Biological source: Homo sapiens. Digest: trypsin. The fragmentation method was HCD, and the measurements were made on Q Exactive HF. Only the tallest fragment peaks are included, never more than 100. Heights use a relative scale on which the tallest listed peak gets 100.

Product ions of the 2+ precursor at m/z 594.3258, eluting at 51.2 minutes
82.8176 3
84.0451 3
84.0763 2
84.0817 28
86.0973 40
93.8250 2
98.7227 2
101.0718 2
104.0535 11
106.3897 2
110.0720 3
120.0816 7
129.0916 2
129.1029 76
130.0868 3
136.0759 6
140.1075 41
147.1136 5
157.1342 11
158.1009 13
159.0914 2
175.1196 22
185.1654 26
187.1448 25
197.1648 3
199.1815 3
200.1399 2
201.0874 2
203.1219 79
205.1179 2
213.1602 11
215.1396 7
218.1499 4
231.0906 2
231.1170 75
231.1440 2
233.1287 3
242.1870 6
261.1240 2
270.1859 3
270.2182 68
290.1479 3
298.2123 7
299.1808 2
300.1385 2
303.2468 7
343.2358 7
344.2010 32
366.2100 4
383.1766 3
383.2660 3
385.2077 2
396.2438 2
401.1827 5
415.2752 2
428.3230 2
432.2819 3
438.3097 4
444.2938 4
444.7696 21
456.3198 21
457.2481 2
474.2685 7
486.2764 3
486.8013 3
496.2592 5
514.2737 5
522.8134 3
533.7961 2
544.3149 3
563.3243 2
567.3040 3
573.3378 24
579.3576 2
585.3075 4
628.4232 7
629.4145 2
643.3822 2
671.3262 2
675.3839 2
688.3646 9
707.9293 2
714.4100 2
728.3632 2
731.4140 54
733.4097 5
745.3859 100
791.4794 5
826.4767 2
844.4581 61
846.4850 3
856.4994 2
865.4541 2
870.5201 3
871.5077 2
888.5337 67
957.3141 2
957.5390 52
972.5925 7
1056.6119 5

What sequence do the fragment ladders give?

The 2+ precursor at m/z 594.3258 corresponds to a neutral mass of 1186.637 Da.

In the y series, reading runs from the C-terminus and begins at water plus a proton (19.018):
y1 175.1196: +156.1018 = R
y2 290.1479: +115.0283 = D
y(n) 474.2685: +184.1206 = perhaps A + L/I (order unknown)
y(n) 573.3378: +99.0693 = V
y(n) 688.3646: +115.0268 = D
y(n) 745.3859: +57.0213 = G
y(n) 844.4581: +99.0722 = V
y(n) 957.5390: +113.0809 = L/I
y(n) 1056.6119: +99.0729 = V
From the final y ion to the whole peptide (MH+): 131.03 = M

b series, N-terminal end first, starting from the mass of a proton (1.007):
b2 231.1170: +230.1097 = perhaps E + T, or M + V (order unknown)
b3 344.2010: +113.0840 = L/I

What the steps support is MVLVGDV<184.1206>DR; they leave the rest open. L = Leu or Ile.

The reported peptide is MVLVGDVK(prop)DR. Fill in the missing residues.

184.1206 Da is K(prop), whose residues add up to 184.121.
Whole peptide: calculated 1186.638 Da, measured 1186.637.

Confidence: good
Peak assignments: {"745.3859": "y6", "203.1219": "a2", "231.1170": "b2", "844.4581": "y7", "957.5390": "y8", "86.0973": "imm. L/I", "344.2010": "b3", "185.1654": "VL-CO internal", "573.3378": "y4", "175.1196": "y1", "104.0535": "imm. M", "213.1602": "VL internal", "688.3646": "y5", "474.2685": "y3", "1056.6119": "y9", "290.1479": "y2", "385.2077": "LVGD internal", "728.3632": "y6-NH3"}